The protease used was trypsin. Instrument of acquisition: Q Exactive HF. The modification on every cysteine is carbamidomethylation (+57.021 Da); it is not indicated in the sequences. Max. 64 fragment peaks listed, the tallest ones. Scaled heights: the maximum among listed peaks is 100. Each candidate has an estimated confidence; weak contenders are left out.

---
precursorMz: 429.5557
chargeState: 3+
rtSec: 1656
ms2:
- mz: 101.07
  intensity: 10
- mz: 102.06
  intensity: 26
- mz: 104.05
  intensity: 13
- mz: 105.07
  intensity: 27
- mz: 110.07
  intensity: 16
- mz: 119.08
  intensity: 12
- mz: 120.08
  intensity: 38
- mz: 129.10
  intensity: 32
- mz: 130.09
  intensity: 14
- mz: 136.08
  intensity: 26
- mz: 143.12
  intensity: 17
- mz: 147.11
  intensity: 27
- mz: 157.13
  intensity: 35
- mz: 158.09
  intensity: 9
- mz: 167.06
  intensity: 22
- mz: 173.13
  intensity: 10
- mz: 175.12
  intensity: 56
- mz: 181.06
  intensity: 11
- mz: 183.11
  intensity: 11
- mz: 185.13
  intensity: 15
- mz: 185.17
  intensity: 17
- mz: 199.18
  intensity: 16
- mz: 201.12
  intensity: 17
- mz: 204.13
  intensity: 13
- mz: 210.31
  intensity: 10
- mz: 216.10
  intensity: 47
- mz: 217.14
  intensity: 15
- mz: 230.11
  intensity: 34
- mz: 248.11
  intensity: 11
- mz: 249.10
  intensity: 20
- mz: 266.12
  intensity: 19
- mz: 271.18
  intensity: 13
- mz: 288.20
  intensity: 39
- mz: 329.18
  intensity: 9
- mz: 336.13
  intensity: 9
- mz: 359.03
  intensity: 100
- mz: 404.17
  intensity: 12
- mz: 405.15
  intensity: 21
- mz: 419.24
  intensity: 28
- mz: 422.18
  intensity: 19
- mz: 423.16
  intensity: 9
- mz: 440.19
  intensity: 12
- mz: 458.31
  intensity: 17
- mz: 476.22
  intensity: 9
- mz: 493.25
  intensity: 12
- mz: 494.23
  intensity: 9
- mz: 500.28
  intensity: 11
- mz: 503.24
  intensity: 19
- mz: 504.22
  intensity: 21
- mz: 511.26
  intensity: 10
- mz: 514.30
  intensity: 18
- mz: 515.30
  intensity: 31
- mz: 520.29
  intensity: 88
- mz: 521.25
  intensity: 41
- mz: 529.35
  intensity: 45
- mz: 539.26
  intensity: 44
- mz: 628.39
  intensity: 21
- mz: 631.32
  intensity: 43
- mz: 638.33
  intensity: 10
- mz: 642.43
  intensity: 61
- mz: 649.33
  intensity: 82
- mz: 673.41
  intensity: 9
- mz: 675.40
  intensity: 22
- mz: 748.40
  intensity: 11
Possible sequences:
* QHSSVVETMLR	99%
Modifications: none
Chemical formula: C53H91N17O18S
Matched intensity: 41%
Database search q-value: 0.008
Neutral mass: 1285.645 Da
Order not shown by the fragments: Q1-H2
Peak annotations:
a1	101.07
Imm-E	102.06
Imm-M	104.05
Imm-H	110.07
y1-NH3	158.09
y1	175.12
b2-H2O	248.11
b2-NH3	249.10
b2	266.12
y2-NH3	271.18
y2	288.20
b3-NH3	336.13
y3	419.24
b4-H2O	422.18
b4-NH3	423.16
b4	440.19
a5	511.26
y4	520.29
b5-H2O	521.25
b5	539.26
y5-H2O	631.32
b6	638.33
y5	649.33
y6	748.40